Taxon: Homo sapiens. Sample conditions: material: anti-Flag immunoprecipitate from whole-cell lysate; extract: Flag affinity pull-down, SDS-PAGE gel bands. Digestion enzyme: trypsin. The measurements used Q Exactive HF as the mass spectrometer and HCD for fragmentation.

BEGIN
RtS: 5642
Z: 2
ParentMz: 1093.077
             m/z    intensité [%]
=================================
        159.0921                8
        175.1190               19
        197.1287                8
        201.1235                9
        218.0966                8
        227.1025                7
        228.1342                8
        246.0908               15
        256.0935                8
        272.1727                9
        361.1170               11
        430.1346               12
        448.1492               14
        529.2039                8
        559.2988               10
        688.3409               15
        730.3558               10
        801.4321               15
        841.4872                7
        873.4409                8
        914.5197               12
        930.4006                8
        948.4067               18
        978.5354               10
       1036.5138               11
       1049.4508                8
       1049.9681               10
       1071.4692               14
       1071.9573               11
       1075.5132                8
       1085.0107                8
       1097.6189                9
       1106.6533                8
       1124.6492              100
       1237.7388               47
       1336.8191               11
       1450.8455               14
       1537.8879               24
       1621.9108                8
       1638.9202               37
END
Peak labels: [(559.30, "y4"), (688.34, "y5"), (801.43, "y6"), (914.52, "y7"), (1124.65, "y9"), (1237.74, "y10"), (1336.82, "y11"), (1450.85, "y12"), (1537.89, "y13"), (1638.92, "y14"), (246.09, "b2"), (361.12, "b3"), (448.15, "b4"), (948.41, "b9"), (1106.65, "y9-H2O"), (1621.91, "y14-NH3"), (430.13, "b4-H2O"), (529.20, "b5-H2O"), (930.40, "b9-H2O"), (218.10, "a2"), (201.12, "internal-VT")]
Proposed peptides: {"AC[+71.0371]DSVTSNVLPLLLEQFHK": "75%"}